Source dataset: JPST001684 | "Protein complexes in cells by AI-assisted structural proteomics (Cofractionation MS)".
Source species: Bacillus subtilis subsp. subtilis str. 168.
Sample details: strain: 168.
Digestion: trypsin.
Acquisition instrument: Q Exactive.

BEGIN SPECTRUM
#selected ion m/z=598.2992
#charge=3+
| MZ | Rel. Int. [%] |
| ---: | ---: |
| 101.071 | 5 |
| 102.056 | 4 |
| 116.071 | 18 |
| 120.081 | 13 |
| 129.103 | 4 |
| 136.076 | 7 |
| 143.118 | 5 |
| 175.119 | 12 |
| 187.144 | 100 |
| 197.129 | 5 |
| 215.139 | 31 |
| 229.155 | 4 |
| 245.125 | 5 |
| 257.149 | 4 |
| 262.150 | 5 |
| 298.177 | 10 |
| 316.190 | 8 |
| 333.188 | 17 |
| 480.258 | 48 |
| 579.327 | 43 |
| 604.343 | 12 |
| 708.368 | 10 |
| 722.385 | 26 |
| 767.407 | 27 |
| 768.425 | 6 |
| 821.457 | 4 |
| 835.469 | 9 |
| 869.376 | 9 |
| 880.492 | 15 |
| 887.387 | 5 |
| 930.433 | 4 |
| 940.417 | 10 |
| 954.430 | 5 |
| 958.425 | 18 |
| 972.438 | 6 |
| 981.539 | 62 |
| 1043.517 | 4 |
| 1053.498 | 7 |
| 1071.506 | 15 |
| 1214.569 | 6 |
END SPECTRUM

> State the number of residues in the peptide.
Its length is 16 residues.

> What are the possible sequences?
1. EGNERAETALE[+14.0157]VFASR	good

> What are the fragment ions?
102.056,a1
120.081,immonium F
175.119,y1
229.155,int LE[+14.0157]-CO
245.125,y2-NH3
257.149,int LE[+14.0157]
262.150,y2
333.188,y3
480.258,y4
579.327,y5
722.385,y6
835.469,y7
869.376,b8-H2O
887.387,b8
930.433,a9
940.417,b9-H2O
958.425,b9
1043.517,a10
1053.498,b10-H2O
1071.506,b10
1214.569,b11

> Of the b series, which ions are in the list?
b8, b9, b10 and b11.

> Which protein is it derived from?
Acetate kinase (ackA, P37877), residues 291 to 306.

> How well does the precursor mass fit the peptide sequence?
Against the calculated m/z of 598.2990, the error is +0.4 ppm.